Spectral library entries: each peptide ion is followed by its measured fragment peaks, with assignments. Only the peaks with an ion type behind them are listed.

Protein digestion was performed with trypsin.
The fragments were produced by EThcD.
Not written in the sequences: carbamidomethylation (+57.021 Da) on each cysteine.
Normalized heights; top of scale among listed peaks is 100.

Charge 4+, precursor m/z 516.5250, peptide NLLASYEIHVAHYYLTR
mz:200.14 h:20 label:a2
mz:228.13 h:25 label:b2
mz:341.22 h:16 label:b3
mz:412.26 h:6 label:b4
mz:450.24 h:3 label:b12+++
mz:503.76 h:4 label:z8++
mz:511.77 h:26 label:y8++
mz:529.79 h:3 label:c9++
mz:536.29 h:5 label:z4
mz:551.28 h:3 label:y13+++
mz:572.29 h:11 label:z9++
mz:574.96 h:38 label:y14+++
mz:607.31 h:4 label:z15+++
mz:612.65 h:100 label:y15+++
mz:628.84 h:8 label:z10++
mz:629.34 h:8 label:z10++ isotope
mz:645.00 h:3 label:z16+++
mz:693.36 h:10 label:z11++
mz:699.36 h:6 label:z5
mz:764.90 h:10 label:c13++
mz:774.89 h:13 label:z12++
mz:775.39 h:16 label:z12++ isotope
mz:808.42 h:6 label:c7
mz:817.90 h:8 label:y13-NH3++
mz:818.40 h:19 label:z13++
mz:818.91 h:24 label:z13++ isotope
mz:902.97 h:4 label:c15++
mz:910.47 h:5 label:z15++
mz:910.97 h:7 label:z15++ isotope
mz:921.50 h:9 label:c8
mz:953.50 h:23 label:c16++
mz:954.00 h:33 label:c16++ isotope
mz:967.01 h:7 label:z16++
mz:1058.56 h:4 label:c9
mz:1157.63 h:4 label:c10
Estimated confidence: very high